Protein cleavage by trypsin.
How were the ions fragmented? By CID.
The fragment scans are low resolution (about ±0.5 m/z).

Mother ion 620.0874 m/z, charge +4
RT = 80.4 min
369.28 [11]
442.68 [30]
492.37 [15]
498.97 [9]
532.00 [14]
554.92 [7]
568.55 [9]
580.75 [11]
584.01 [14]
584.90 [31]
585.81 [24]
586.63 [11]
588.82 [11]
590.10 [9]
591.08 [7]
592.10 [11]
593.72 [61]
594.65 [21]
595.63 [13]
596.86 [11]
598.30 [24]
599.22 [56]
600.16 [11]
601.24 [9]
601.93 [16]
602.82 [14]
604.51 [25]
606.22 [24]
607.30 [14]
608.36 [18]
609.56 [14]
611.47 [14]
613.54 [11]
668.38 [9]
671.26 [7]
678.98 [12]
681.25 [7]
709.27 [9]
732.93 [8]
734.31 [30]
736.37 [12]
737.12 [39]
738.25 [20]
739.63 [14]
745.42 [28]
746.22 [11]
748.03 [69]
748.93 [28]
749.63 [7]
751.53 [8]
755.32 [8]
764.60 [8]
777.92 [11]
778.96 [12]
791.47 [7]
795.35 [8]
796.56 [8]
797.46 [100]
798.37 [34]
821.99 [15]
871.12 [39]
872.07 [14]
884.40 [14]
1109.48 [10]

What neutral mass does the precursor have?
Multiplying (m/z − 1.00728) by 4 gives a neutral mass of 2476.320 Da.

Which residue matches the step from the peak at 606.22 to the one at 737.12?
It works out to 130.90, which fits methionine (M) (residue mass 131.04).

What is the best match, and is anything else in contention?
1) GSVSLKELNARPLEVFMC[Carbamidomethyl]SVLK - 99%

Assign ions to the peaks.
492.37 [y8++], 606.22 [y5+], 613.54 [y10++], 678.98 [y17+++], 737.12 [y6+], 738.25 [y6+ isotope], 748.03 [b14++], 797.46 [b15++], 871.12 [b16++], 884.40 [y7+]

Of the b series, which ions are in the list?
b14, b15 and b16.